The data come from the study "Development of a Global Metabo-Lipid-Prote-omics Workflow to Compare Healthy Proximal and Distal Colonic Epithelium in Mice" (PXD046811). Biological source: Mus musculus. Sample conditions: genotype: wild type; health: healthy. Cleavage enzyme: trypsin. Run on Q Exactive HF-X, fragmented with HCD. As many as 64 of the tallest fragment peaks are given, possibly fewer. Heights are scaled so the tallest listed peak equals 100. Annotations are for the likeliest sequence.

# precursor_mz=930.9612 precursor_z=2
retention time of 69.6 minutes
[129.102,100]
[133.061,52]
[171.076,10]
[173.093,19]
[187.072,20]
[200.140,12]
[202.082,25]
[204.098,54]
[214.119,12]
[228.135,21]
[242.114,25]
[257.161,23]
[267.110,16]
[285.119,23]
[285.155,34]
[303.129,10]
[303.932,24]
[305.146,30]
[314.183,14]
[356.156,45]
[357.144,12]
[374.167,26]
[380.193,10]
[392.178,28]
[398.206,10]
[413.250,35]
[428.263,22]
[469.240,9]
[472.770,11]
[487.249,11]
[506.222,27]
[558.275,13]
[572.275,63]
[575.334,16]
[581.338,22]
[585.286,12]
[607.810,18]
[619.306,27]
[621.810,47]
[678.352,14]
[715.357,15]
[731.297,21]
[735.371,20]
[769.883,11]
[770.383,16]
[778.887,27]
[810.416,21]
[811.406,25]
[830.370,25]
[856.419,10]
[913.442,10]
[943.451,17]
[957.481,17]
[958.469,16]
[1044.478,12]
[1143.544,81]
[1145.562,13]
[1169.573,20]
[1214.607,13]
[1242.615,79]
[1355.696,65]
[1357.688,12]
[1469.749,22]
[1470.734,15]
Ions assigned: 133.061 [y1] | 204.098 [y2] | 305.146 [y3] | 392.178 [y4] | 506.222 [y5] | 619.306 [y6] | 214.119 [b3] | 285.155 [b4] | 413.250 [b5] | 581.338 [b7] | 810.416 [b10] | 957.481 [b11] | 1143.544 [b13] | 572.275 [b13(2+)] | 1242.615 [b14] | 621.810 [b14(2+)] | 1355.696 [b15] | 678.352 [b15(2+)] | 1469.749 [b16] | 735.371 [b16(2+)] | 778.887 [b17(2+)] | 187.072 [y2-NH3] | 374.167 [y4-H2O] | 769.883 [b17-H2O(2+)] | 770.383 [b17-NH3(2+)] | 856.419 [b19-NH3(2+)] | 129.102 [a2] | 257.161 [a4] | 173.093 [int TA] | 200.140 [int AK] | 202.082 [int NS] | 228.135 [int LN] | 285.119 [int NST-H2O] | 303.129 [int NST] | 314.183 [int GGAK]
Candidates:
1. VGGAKPAGGDFGEVLNSTAN (0.99)
Mods: none
Theoretical neutral mass: 1859.9014 Da
Precursor error: +3.5 ppm
Matched intensity: 70%
Bond coverage: 13 of 19
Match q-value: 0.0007
Protein match: Tumor protein D52 (Tpd52, Q62393)
Location: 187-206
Neutral mass: 1859.908 Da
Termini: one end was not made by the enzyme
Order not shown by the fragments: V1-G3, P6-A7, G8-D10, G12-E13